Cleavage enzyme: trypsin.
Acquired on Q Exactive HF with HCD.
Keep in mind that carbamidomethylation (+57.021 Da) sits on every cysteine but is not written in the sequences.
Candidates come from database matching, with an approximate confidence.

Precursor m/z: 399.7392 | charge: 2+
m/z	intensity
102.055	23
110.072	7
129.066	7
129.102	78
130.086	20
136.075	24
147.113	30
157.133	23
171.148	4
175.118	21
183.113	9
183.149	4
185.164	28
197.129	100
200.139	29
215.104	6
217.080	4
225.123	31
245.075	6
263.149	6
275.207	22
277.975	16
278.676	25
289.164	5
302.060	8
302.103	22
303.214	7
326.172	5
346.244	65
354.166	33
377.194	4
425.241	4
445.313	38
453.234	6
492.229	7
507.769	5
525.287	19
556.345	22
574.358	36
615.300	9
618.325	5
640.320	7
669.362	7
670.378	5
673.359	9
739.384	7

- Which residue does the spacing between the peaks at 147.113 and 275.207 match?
  Difference 128.094, in line with lysine (K) (residue mass 128.095).

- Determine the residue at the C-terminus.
  K, that is, lysine.

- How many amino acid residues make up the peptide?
  A total of 7 residues.

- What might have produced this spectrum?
  (-17.03)-QIEVAKK
Reliability: 99%
Other possibilities: none

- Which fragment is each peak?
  {"102.055": "imm E", "129.102": "y1-H2O", "130.086": "y1-NH3", "147.113": "y1", "197.129": "a2", "200.139": "internal AK", "225.123": "b2", "275.207": "y2", "278.676": "y5-H2O^2", "326.172": "a3", "346.244": "y3", "354.166": "b3", "425.241": "a4", "445.313": "y4", "453.234": "b4", "556.345": "y5-H2O", "574.358": "y5"}

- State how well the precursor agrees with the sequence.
  Error -1.1 ppm vs. calculated m/z 399.7396.